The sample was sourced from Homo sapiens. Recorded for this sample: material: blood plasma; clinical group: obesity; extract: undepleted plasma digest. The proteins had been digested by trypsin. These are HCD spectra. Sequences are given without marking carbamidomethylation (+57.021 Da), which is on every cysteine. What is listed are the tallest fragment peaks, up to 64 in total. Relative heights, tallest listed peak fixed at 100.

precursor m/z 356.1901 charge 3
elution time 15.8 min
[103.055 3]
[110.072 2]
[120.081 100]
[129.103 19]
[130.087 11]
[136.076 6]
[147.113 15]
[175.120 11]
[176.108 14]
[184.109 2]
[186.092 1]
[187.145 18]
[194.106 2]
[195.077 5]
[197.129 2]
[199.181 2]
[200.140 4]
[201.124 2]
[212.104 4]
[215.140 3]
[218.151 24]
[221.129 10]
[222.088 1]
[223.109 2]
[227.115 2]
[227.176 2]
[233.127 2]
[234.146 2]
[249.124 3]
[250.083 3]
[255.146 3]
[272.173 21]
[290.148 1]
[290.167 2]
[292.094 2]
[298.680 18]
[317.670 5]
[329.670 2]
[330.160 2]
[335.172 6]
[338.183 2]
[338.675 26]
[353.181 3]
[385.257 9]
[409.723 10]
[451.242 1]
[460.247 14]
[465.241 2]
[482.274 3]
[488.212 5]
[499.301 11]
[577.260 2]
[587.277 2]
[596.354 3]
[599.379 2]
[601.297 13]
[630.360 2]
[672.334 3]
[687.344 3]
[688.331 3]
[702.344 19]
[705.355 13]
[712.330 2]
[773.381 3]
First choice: FTISREN(deam)AK [99%]
PTMs: deamidation on N7
Chemical formula: C46H75N13O16
Explained intensity: 56%
Protein match: Immunoglobulin heavy variable 3-13 (IGHV3-13, P01766)
Protein's organism: Homo sapiens
Order not shown by the fragments: S4-N7
Labelled peaks: {"immonium F": 120.08, "y(1)-H2O": 129.10, "y(1)-NH3": 130.09, "y(1)": 147.11, "internal TI-CO": 187.15, "internal TI-H2O": 197.13, "y(2)-H2O": 200.14, "y(2)-NH3": 201.12, "internal TI": 215.14, "y(2)": 218.15, "a(2)": 221.13, "b(2)": 249.12, "y(6)++": 353.18, "y(7)++": 409.72, "y(8)-H2O++": 451.24, "y(8)++": 460.25, "internal SREN(deam)": 488.21, "y(5)-NH3": 601.30, "y(6)-H2O": 687.34, "y(6)-NH3": 688.33, "y(6)": 705.36}